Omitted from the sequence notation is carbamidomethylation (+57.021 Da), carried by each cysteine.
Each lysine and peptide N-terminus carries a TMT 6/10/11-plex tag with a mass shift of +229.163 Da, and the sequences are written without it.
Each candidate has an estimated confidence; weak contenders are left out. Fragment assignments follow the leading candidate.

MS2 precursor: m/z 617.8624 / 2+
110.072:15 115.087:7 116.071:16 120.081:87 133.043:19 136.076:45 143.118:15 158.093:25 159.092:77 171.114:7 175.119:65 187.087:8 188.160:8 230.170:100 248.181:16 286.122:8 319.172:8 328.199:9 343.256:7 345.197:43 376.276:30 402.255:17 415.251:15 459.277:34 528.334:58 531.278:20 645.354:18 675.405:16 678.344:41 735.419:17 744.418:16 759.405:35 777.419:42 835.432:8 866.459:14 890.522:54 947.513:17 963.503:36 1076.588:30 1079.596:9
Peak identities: y1 (175.119); y7 (890.522); b1 (345.197); b2 (531.278); b3 (678.344); b4 (777.419); b6 (947.513); y1-NH3 (158.093); y3-NH3 (328.199); b4-H2O (759.405); internal-LG-CO (143.118); internal-LG (171.114); immonium F (120.081); immonium W (159.092); whole tag (230.170)
Top candidate: DWFVLGLR
ID confidence: high
Molecular formula: C57[13C]4H92N13[15N]O13 | Mass error: +2.4 ppm | Bonds covered: 6 of 7 | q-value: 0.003 | Observed mass: 1233.710 Da | Order not fixed by the main ion series: L5-G6

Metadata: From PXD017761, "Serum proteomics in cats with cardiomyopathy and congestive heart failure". Organism of origin: Felis catus. The digest was prepared with trypsin. Which instrument? Q Exactive.